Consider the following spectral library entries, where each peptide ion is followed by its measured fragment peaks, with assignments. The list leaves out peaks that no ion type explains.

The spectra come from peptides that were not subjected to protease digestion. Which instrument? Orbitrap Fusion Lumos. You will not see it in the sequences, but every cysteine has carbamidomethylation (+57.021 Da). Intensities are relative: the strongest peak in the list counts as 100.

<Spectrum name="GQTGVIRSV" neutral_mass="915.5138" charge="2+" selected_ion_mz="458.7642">
<mass_to_charge>141.066 159.076 169.060 186.087 205.118 240.133 258.144 269.123 270.107 287.134 326.145 344.191 361.218 474.301 573.370 630.391 713.427 731.439 782.412 841.485</mass_to_charge>
<abundance>4 1 16 23 1 2 2 1 3 3 1 2 12 39 15 62 9 100 3 5</abundance>
<annotation>"TG-H2O internal" "TG internal" "b2-NH3" "b2" "y2" "TGV-H2O internal" "TGV internal" "b3-H2O" "b3-NH3" "b3" "b4-H2O" "y3-NH3" "y3" "y4" "y5" "y6" "y7-H2O" "y7" "b8-NH3" "y8-H2O"</annotation>
</Spectrum>
Certainty: firm

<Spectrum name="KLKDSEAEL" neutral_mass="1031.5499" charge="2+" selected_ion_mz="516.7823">
<mass_to_charge>102.055 132.102 173.092 201.086 242.185 243.133 261.144 377.708 485.307 507.779 673.388 683.371 701.381 744.423 754.405 772.417 773.362 791.380 873.466 883.448 901.459 904.459 1032.558</mass_to_charge>
<abundance>9 23 4 14 3 35 3 3 3 5 4 8 16 20 9 58 6 14 34 24 100 12 47</abundance>
<annotation>"immonium E" "y1" "EA-CO internal" "EA internal" "b2" "y2-H2O" "y2" "b7-H2O++" "b4" "precursor-H2O++" "a6" "b6-H2O" "b6" "a7" "b7-H2O" "b7" "y7-H2O" "y7" "a8" "b8-H2O" "b8" "y8" "precursor"</annotation>
</Spectrum>
Certainty: firm

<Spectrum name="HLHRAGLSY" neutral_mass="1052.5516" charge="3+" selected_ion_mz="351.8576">
<mass_to_charge>110.071 136.076 182.081 223.155 251.102 251.150 269.113 370.197 422.224 527.283 544.307 587.353 615.345 644.373 655.341 672.367 757.457 785.453 844.486 854.472 872.482</mass_to_charge>
<abundance>68 100 46 49 2 35 8 6 9 4 11 6 7 30 8 98 93 28 5 10 6</abundance>
<annotation>"immonium H" "immonium Y" "y1" "a2" "y2-H2O" "b2" "y2" "b3-H2O" "HRAG internal" "b4-NH3" "b4" "a5" "b5" "a6" "b6-NH3" "b6" "a7" "b7" "a8" "b8-H2O" "b8"</annotation>
</Spectrum>
Certainty: firm

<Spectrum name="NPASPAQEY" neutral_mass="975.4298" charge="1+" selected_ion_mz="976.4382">
<mass_to_charge>101.071 136.075 141.102 157.096 169.097 182.080 184.108 185.091 200.102 212.102 230.112 238.118 256.128 258.107 283.139 293.112 297.154 329.143 352.160 353.144 370.170 384.186 421.170 424.219 426.196 439.180 449.213 450.197 493.193 510.217 538.260 552.275 589.258 590.244 607.270 694.299 795.361 862.395</mass_to_charge>
<abundance>10 5 13 7 23 30 10 11 14 63 5 15 32 22 40 11 100 12 26 38 47 19 41 7 69 17 6 7 5 10 6 5 7 22 92 19 6 16</abundance>
<annotation>"immonium Q" "immonium Y" "PA-CO internal" "SP-CO internal" "PA internal" "y1" "a2" "SP internal" "AQ internal" "b2" "QE-CO internal" "PAS-H2O internal" "PAS internal" "QE internal" "b3" "y2-H2O" "PAQ internal" "AQE internal" "b4-H2O" "b4-NH3" "b4" "SPAQ internal" "y3-H2O" "PASPA internal" "PAQE internal" "y3" "b5-H2O" "b5-NH3" "y4-NH3" "y4" "b6" "PASPAQ internal" "y5-H2O" "y5-NH3" "y5" "y6" "b8" "y8"</annotation>
</Spectrum>
Certainty: firm